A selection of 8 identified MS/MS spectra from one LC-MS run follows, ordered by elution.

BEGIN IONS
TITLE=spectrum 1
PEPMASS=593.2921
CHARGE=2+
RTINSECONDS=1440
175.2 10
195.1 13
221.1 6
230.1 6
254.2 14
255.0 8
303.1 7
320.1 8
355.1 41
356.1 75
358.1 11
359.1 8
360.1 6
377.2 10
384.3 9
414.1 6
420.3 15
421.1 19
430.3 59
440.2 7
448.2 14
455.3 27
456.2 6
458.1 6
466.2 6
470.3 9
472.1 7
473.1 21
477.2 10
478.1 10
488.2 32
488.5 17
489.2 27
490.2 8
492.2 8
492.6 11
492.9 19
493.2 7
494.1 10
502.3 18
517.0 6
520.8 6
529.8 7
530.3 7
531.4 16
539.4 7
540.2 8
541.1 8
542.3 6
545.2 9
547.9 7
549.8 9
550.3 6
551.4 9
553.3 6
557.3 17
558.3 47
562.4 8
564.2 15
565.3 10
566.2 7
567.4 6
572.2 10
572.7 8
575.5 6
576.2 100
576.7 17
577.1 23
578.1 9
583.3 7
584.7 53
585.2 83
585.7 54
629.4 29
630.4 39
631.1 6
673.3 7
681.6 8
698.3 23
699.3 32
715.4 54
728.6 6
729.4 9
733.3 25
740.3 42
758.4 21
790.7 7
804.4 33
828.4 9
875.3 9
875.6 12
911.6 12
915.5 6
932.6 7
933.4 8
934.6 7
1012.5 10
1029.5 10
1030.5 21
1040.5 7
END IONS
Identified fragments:
precursor-NH3^2: 585.2
precursor-H2O^2: 584.7
a3: 355.1
y4: 488.2
b6: 698.3
b2: 254.2
y9-NH3: 1012.5
y1: 175.2
y9: 1029.5
y4-H2O: 470.3
b5: 583.3
Peptide matches:
1) RPEAEDELAR - 95%

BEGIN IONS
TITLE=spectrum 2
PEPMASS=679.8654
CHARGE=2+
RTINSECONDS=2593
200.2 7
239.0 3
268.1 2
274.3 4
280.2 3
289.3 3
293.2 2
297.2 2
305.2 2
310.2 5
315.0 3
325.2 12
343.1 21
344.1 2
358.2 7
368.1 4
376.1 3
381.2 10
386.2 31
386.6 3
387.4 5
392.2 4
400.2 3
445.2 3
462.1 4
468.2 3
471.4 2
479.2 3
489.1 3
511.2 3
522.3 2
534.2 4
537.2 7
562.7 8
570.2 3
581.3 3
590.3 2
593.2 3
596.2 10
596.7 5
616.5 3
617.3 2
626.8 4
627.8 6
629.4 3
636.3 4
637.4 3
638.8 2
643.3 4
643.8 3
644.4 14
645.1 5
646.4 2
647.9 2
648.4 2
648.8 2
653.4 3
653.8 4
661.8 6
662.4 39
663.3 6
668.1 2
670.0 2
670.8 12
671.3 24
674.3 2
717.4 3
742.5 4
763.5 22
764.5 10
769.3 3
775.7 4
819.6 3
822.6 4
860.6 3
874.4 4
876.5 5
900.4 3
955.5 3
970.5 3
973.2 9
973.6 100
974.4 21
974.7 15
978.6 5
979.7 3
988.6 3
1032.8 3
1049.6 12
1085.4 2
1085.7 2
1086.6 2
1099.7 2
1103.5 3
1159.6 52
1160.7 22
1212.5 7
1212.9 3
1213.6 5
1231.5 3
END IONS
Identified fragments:
y9: 973.6
y11: 1159.6
b4: 386.2
y11 iso1: 1160.7
y7: 763.5
y12^2: 644.4
precursor-H2O^2: 670.8
b11: 1049.6
y7 iso1: 764.5
b6: 596.2
y3: 381.2
b12: 1212.5
y5: 537.2
b2: 200.2
a4: 358.2
b10: 978.6
y8: 876.5
y2: 310.2
b8: 822.6
b4-H2O: 368.1
y9-H2O: 955.5
b10 iso1: 979.7
y6-H2O: 648.4
Peptide matches:
1) AKGEPLPEGVAYK - 99%

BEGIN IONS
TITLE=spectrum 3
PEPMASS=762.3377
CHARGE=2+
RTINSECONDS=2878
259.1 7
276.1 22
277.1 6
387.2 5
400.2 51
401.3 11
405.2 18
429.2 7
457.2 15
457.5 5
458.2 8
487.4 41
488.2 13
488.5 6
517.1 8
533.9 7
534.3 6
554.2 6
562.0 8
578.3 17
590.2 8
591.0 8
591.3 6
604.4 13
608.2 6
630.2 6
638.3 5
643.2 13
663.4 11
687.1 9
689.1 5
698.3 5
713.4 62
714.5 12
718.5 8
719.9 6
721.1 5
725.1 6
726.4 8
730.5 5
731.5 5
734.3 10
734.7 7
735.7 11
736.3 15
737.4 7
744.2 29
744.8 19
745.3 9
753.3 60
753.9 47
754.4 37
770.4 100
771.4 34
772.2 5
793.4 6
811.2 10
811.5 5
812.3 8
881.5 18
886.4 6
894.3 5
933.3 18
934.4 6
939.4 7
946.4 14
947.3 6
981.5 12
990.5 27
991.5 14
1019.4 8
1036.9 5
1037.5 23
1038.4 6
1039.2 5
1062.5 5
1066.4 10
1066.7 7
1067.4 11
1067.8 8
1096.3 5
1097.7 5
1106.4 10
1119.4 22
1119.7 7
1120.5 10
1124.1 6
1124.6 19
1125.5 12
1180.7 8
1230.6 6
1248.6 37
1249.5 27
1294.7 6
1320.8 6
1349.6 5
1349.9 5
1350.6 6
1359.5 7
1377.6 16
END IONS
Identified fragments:
y7: 770.4
y6: 713.4
precursor-H2O^2: 753.3
y3: 400.2
y4: 487.4
y11: 1248.6
y7 iso1: 771.4
y9: 990.5
y11 iso1: 1249.5
b9: 1037.5
b2: 276.1
y10: 1119.4
b10: 1124.6
y8: 933.3
b3: 405.2
b6-H2O: 736.3
y9 iso1: 991.5
y4 iso1: 488.2
b10 iso1: 1125.5
y6 iso1: 714.5
y3 iso1: 401.3
b7: 811.2
b10-H2O: 1106.4
b4-NH3: 517.1
b9-H2O: 1019.4
b2-NH3: 259.1
y12-NH3: 1359.5
y11-H2O: 1230.6
b9 iso1: 1038.4
b4: 534.3
y8 iso1: 934.4
b7-H2O: 793.4
b3-H2O: 387.2
b12: 1349.6
Peptide matches:
1) FQEEGYGPESPQR - 99%

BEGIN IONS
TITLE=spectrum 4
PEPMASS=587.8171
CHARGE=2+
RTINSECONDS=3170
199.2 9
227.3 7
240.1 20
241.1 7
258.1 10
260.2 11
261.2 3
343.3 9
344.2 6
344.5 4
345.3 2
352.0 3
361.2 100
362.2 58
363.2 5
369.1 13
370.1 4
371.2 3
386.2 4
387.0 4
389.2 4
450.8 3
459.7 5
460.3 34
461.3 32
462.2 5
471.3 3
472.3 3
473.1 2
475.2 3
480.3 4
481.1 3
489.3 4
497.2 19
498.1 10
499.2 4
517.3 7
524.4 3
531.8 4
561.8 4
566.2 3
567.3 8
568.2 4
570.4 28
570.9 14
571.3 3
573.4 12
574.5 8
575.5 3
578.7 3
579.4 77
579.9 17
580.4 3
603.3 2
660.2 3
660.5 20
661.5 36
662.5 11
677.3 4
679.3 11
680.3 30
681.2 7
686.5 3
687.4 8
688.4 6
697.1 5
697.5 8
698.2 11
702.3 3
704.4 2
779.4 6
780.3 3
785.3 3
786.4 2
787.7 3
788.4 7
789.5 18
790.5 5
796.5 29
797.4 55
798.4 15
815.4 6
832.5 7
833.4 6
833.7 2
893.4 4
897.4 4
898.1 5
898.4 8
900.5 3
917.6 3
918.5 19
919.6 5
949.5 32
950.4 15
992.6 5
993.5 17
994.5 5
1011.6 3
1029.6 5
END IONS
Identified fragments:
y3: 361.2
y4: 460.3
b7-H2O: 796.5
y6: 660.5
b2-H2O: 240.1
b4-H2O: 497.2
b3-H2O: 369.1
y5: 573.4
y2: 260.2
b2: 258.1
y3-H2O: 343.3
b8-NH3: 898.4
y7: 788.4
b8-H2O: 897.4
y8: 917.6
b9-NH3: 1011.6
y8-NH3: 900.5
Peptide matches:
1) EQEQSLVTLK - 98%

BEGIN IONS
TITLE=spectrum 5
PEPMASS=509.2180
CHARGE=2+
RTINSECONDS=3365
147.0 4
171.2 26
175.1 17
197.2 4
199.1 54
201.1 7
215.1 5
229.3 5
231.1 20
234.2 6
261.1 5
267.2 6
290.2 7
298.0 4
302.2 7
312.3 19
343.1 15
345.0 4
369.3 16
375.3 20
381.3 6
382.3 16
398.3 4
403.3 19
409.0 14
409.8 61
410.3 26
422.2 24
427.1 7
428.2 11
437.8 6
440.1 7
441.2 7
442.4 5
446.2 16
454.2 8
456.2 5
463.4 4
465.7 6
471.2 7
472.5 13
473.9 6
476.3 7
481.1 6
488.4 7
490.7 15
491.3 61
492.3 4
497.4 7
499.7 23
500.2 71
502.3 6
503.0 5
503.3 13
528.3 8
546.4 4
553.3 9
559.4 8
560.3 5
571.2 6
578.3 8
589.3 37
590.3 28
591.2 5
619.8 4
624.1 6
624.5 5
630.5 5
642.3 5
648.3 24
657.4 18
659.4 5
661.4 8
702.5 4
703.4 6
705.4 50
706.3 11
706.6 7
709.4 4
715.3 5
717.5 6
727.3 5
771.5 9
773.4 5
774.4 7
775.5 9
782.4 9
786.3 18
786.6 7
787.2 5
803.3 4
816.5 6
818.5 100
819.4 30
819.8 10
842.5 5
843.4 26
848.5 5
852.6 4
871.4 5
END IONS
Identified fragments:
precursor-H2O^2: 500.2
y6: 843.4
y6^2: 422.2
y5: 657.4
b2: 175.1
b3-H2O: 343.1
y4: 528.3
y3: 381.3
y2: 234.2
b7: 871.4
Peptide matches:
1) SSWEM[Oxidation]FSK - 90%

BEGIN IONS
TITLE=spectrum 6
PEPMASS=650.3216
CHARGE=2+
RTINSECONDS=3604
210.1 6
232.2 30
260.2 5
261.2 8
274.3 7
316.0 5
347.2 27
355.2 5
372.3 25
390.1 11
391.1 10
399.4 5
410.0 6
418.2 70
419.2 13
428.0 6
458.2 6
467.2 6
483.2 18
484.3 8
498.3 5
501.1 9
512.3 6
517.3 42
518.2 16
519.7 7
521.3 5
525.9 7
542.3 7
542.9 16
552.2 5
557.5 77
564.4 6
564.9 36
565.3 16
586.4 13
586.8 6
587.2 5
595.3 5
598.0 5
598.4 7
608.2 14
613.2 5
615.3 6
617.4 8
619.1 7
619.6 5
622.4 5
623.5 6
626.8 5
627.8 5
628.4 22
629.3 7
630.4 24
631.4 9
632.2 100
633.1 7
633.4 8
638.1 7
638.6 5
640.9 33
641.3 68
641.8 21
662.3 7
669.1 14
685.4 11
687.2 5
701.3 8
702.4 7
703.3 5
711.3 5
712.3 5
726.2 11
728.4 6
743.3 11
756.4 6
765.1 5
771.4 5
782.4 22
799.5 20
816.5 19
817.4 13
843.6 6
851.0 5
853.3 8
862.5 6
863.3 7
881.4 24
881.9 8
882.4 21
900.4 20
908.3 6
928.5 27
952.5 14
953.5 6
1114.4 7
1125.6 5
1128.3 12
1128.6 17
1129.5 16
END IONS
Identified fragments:
y5: 557.5
precursor-H2O^2: 641.3
y9: 928.5
b3: 372.3
y8-NH3: 782.4
y6: 628.4
y8: 799.5
b4-H2O: 483.2
b7-NH3: 726.2
y7: 685.4
b7: 743.3
b4: 501.1
y2: 274.3
y6 iso1: 629.3
b5: 615.3
b11: 1125.6
Peptide matches:
1) NAWENGAPSVVR - 99%

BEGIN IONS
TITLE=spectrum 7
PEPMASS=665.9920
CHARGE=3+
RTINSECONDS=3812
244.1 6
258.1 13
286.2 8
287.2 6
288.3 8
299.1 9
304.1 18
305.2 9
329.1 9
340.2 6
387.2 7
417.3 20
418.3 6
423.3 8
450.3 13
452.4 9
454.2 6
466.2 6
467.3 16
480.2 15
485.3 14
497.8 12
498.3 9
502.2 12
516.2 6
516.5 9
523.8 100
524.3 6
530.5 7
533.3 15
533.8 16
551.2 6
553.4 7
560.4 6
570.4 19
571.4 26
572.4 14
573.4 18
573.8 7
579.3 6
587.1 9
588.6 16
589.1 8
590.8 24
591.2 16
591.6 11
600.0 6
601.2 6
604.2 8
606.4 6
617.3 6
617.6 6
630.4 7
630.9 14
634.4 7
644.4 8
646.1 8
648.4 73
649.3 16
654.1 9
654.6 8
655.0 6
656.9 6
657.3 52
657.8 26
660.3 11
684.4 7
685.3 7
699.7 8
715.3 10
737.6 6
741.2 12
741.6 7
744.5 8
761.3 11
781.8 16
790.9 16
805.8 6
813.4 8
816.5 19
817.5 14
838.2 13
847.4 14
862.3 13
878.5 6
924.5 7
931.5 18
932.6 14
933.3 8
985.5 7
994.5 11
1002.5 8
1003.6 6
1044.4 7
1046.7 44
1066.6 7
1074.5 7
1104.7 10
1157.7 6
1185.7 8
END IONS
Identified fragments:
b7-H2O: 648.4
b13^2: 590.8
y3: 417.3
y7: 816.5
y8: 931.5
y2: 304.1
b17^2: 790.9
b7-H2O iso1: 649.3
b12^2: 533.3
b18^2: 847.4
y8 iso1: 932.6
b11^2: 497.8
precursor-H2O^3: 660.3
b11: 994.5
y4: 516.5
y2-H2O: 286.2
y5: 644.4
y9: 1002.5
y12^2: 630.4
y9-NH3: 985.5
y9 iso1: 1003.6
b8: 737.6
y3 iso1: 418.3
Peptide matches:
1) SLASHVAAGEAADGDQVLER - 90%

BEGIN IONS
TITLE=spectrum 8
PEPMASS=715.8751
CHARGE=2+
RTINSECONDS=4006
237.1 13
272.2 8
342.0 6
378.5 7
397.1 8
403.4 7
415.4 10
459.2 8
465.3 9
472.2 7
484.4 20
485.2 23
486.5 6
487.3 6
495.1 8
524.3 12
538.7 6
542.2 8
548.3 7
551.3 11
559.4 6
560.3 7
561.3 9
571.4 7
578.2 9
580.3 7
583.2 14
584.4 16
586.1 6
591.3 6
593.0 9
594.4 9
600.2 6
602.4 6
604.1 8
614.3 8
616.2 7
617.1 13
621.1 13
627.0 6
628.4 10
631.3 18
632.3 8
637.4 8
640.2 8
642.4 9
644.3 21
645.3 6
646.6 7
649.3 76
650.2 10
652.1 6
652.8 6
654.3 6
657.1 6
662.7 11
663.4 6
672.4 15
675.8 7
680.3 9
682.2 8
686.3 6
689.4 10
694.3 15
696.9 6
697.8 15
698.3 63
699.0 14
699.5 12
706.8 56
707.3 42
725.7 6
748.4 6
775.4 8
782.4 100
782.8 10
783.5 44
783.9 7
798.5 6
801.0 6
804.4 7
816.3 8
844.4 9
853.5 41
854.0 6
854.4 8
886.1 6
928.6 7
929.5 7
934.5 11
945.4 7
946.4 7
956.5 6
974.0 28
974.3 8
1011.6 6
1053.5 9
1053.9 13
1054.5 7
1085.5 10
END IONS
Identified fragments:
y7: 782.4
b6: 649.3
precursor-H2O^2: 706.8
y8: 853.5
b6-H2O: 631.3
a2: 237.1
b10: 1085.5
b6 iso1: 650.2
y10: 1053.5
b5: 578.2
b6-H2O iso1: 632.3
y4: 459.2
y5-NH3: 571.4
b5-H2O: 560.3
Peptide matches:
1) TYIAEAPPELAQK - 90%

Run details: Biological source: Prymnesium parvum. Enzyme used for proteolysis: trypsin. Instrument: Orbitrap Fusion, CID. Low-resolution MS/MS; allow 0.5 m/z on fragment masses.